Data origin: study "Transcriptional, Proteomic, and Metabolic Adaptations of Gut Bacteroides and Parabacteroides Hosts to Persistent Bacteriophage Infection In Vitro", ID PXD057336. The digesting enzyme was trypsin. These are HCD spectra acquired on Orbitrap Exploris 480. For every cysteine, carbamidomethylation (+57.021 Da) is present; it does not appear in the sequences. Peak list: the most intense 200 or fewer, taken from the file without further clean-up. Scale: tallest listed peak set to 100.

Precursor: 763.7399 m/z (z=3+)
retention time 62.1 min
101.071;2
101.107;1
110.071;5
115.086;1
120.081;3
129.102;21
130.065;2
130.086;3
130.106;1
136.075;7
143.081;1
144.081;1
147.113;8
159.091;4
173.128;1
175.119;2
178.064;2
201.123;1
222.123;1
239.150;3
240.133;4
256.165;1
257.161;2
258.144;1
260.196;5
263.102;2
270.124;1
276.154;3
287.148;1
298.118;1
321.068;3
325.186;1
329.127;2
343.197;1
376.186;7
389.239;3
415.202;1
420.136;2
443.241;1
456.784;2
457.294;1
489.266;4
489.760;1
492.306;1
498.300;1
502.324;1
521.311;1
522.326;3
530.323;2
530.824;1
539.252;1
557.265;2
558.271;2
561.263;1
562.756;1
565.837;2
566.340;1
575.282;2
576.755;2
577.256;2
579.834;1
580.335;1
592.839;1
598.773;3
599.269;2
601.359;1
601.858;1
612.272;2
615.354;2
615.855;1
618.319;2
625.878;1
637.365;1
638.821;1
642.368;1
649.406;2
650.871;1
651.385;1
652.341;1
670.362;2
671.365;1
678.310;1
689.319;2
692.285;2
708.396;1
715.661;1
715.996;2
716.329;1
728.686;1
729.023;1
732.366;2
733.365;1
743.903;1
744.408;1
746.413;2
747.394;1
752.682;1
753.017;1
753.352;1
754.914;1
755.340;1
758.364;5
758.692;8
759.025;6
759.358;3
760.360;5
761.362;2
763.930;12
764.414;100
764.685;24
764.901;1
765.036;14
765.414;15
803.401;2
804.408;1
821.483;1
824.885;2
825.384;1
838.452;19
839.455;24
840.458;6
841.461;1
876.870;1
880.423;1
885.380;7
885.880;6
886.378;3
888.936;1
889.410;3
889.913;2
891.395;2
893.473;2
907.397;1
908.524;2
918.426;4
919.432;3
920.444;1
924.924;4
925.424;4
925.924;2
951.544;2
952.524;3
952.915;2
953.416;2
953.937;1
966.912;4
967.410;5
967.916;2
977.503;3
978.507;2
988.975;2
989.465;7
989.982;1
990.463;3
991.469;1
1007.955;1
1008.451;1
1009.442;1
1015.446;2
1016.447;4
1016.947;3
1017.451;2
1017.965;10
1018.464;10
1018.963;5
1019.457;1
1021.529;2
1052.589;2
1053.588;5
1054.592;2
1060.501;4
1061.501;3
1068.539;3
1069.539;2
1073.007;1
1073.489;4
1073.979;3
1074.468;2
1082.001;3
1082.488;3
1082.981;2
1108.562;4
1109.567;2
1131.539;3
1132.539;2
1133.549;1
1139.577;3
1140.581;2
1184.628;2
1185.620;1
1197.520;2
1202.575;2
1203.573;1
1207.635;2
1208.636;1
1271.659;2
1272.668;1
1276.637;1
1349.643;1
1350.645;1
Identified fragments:
147.113	y1
618.319	y6
732.366	y7
803.401	y8
918.426	y9
989.465	y10
1060.501	y11
1131.539	y12
1202.575	y13
1349.643	y14
498.300	b4
579.834	b10^2+
615.354	b11^2+
650.871	b12^2+
743.903	b14^2+
129.102	y1-H2O
130.086	y1-NH3
201.123	y2-NH3
557.265	y12-H2O^2+
101.071	immonium Q
101.107	immonium K
120.081	immonium F
130.106	y1-H2O isotope
580.335	b10^2+ isotope
615.855	b11^2+ isotope
733.365	y7 isotope
744.408	b14^2+ isotope
804.408	y8 isotope
919.432	y9 isotope
990.463	y10 isotope
991.469	y10 2nd isotope
1061.501	y11 isotope
1132.539	y12 isotope
1133.549	y12 2nd isotope
1203.573	y13 isotope
1350.645	y14 isotope
ID: IRIDKNSIFAAAADANSNQAAK
Certainty: high, 90%
Chemical formula: C97H161N31O33 | Theoretical neutral mass: 2288.1873 Da | Matched intensity: 15% | Bonds covered: 11 of 21 | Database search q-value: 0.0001 | From protein: Sec translocon accessory complex subunit YajC (yajC, A0A414ZZ88) | Residues: 88-109 | Organism: Bacteroides intestinalis | Order not fixed by the main ion series: I1-D4, K5-I8, S17-A21
Likely also present: KQWAEENEHACSLADYVIK, charge 3, m/z 764.36; its peaks: b2 257.161, y2 260.196, b3 443.241, y4 522.326, y6 708.396, b8 1015.446, y9 1068.539, y10 1139.577, y11 1276.637